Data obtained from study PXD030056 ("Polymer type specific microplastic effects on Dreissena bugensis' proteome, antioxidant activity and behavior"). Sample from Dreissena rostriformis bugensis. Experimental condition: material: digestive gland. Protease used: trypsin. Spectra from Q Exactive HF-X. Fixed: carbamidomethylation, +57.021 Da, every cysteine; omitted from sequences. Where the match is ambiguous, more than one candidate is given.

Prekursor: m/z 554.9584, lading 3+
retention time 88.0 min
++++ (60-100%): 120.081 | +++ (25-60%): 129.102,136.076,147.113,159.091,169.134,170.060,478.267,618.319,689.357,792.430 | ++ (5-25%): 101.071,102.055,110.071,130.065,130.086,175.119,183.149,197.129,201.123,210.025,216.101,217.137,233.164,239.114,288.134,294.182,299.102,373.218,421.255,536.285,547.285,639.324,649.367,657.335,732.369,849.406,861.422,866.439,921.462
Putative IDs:
1) HTFLGTFGLAANQASK: fairly high
Modifications: none
Formula: C75H115N21O22
Matched intensity: 42%
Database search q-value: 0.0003
Peak assignments: y1+ 147.11, y5+ 547.29, y6+ 618.32, y7+ 689.36, b2+ 239.11, b6+ 657.34, b8+ 861.42, y1-H2O+ 129.10, y1-NH3+ 130.09, b6-H2O+ 639.32, Imm-Q 101.07, Imm-H 110.07, Imm-F 120.08